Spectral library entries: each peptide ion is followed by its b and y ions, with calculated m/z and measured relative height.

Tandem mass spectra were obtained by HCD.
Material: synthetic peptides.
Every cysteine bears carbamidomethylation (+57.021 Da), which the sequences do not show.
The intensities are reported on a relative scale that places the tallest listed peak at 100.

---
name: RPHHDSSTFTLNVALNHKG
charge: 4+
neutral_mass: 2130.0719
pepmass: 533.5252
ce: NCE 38
mz: [204.134,254.161,322.157,341.193,365.673,391.220,409.189,455.236,459.712,483.280,533.804,568.320,583.771,639.357,643.306,697.334,738.426,852.469,918.418]
abundance: [23,100,15,45,50,28,21,40,80,11,37,38,49,68,15,14,21,20,19]
ann: ["y2","b2","b5^2+","y3","b6^2+","b3","b7^2+","y4","b8^2+","y9^2+","y10^2+","y5","b10^2+","y6","b5","b12^2+","y7","y8","b8"]

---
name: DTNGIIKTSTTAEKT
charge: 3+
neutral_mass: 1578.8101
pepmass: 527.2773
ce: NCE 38
mz: [120.066,217.082,248.160,377.203,388.146,448.240,483.759,516.272,540.301,549.288,614.314,625.354,650.336,682.375,737.368,838.415,966.510,1079.594]
abundance: [100,32,30,14,10,12,7,4,8,14,6,8,13,5,12,19,10,4]
ann: ["y1","b2","y2","y3","b4","y4","y9^2+","b10^2+","y10^2+","y5","b6","y12^2+","y6","y13^2+","y7","y8","y9","y10"]

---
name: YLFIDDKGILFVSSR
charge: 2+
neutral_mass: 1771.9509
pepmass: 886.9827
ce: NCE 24
mz: [175.119,262.151,277.155,349.183,424.223,448.251,503.806,537.307,561.319,595.320,618.833,652.334,675.375,708.404,748.909,756.411,767.361,805.451,821.488,878.509,895.456,952.477,1006.604,1065.562,1121.631,1178.646,1236.658,1349.742,1424.782,1496.811]
abundance: [6,5,41,20,47,11,3,11,4,17,8,13,25,25,85,4,14,15,8,100,12,7,32,13,24,9,45,19,4,13]
ann: ["y1","y2","b2","y3","b3","y4","y9^2+","b4","y10^2+","y5","y11^2+","b5","y12^2+","y6","y13^2+","b13^2+","b6","y14^2+","y7","y8","b7","b8","y9","b9","y10","b10","y11","y12","b12","y13"]

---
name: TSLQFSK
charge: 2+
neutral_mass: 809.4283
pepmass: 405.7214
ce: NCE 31
mz: [147.113,189.087,234.145,255.140,302.171,381.213,509.272,622.356,709.388]
abundance: [100,45,32,6,15,72,44,74,70]
ann: ["y1","b2","y2","y4^2+","b3","y3","y4","y5","y6"]

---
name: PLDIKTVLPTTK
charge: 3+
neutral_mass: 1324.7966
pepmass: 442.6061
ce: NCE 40
mz: [147.113,211.144,223.634,248.160,326.171,334.703,349.208,439.255,444.282,446.261,558.337,559.345,567.350,658.413,668.398,759.461,767.466,887.556,1000.640]
abundance: [30,30,7,47,97,4,23,13,4,100,1,24,5,9,4,14,1,4,1]
ann: ["y1","b2","y4^2+","y2","b3","b6^2+","y3","b4","y8^2+","y4","y10^2+","y5","b5","y6","b6","y7","b7","y8","y9"]

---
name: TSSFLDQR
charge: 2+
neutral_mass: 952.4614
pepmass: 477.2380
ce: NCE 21
mz: [175.119,189.087,266.148,276.119,303.178,339.682,383.198,418.204,423.187,426.714,531.289,536.271,651.298,678.357,765.389,852.421]
abundance: [3,60,1,6,26,3,17,27,5,9,39,4,5,32,100,11]
ann: ["y1","b2","y4^2+","b3","y2","y5^2+","y6^2+","y3","b4","y7^2+","y4","b5","b6","y5","y6","y7"]

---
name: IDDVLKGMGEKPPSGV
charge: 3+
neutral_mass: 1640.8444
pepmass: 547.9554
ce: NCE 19
mz: [118.086,175.108,229.118,344.145,385.706,443.214,451.226,456.245,543.784,556.298,584.340,593.810,600.326,649.860,707.374,734.379,741.414,762.890,764.887,770.404,872.455,958.466]
abundance: [1,2,31,8,1,4,2,4,12,2,3,1,19,10,100,3,2,4,90,10,1,3]
ann: ["y1","y2","b2","b3","y8^2+","b4","y9^2+","y5","y11^2+","b5","y6","b11^2+","y12^2+","y13^2+","y14^2+","b14^2+","b7","b15^2+","y15^2+","y8","b8","y10"]

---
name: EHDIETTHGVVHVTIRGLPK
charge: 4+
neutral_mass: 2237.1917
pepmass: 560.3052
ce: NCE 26
mz: [147.113,244.166,382.136,442.290,471.621,482.212,510.819,538.986,582.000,619.695,638.398,658.037,665.685,678.321,698.036,706.928,757.452,784.504,872.497,883.572]
abundance: [16,19,6,17,31,6,7,6,21,25,46,100,17,12,7,16,5,21,6,5]
ann: ["y1","y2","b3","y8^2+","y13^3+","b8^2+","y9^2+","y15^3+","y16^3+","y17^3+","y12^2+","y18^3+","b18^3+","b12^2+","b19^3+","y13^2+","y14^2+","y7","y16^2+","y8"]